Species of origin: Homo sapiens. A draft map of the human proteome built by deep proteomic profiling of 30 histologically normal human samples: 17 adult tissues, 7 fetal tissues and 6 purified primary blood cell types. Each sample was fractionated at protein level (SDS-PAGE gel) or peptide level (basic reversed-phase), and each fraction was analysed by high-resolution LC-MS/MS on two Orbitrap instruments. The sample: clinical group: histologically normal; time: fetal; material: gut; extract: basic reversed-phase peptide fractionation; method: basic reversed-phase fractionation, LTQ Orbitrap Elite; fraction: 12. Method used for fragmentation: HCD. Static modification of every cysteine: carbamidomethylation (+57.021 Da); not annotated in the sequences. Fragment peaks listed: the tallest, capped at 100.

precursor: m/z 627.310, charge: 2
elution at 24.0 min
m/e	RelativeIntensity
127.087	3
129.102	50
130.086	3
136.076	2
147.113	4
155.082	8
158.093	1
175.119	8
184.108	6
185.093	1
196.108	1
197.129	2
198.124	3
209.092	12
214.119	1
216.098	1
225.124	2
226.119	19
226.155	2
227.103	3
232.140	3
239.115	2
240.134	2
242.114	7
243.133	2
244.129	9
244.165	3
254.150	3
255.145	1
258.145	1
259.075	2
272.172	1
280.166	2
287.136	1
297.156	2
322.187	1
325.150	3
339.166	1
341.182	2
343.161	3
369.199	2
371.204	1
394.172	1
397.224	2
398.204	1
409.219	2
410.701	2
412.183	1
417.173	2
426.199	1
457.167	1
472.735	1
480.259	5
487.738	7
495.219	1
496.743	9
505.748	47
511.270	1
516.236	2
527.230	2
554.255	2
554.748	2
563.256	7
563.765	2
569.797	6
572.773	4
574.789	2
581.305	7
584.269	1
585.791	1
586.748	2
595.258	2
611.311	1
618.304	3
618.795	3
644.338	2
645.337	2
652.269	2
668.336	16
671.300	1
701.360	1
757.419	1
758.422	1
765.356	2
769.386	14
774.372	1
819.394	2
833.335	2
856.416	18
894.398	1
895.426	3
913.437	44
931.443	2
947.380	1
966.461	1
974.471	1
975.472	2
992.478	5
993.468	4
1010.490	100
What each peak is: 175.12 (y1); 322.19 (y2); 409.22 (y3); 480.26 (y4); 581.31 (y5); 668.34 (y6); 769.39 (y7); 856.42 (y8); 913.44 (y9); 1010.49 (y10); 505.75 (y10(2+)); 569.80 (y11(2+)); 244.13 (b2); 341.18 (b3); 398.20 (b4); 158.09 (y1-17); 895.43 (y9-18); 992.48 (y10-18); 993.47 (y10-17); 496.74 (y10-18(2+)); 226.12 (b2-18); 227.10 (b2-17); 618.30 (precursor-18(2+)); 618.80 (precursor-17(2+)); 127.09 (internal PG-28); 155.08 (internal PG); 226.16 (internal KP); 242.11 (internal PGS); 343.16 (internal PGST)
Proposed peptide: DKPGSTSTASFR 99%
Theoretical neutral mass: 1252.6048 Da; Matched intensity: 64%; Protein match: Vesicle-associated membrane protein-associated protein A (VAPA, Q9P0L0); Residues: 210-221; Taxon: Homo sapiens; Measured neutral mass: 1252.605 Da; Residues the ladder does not order: none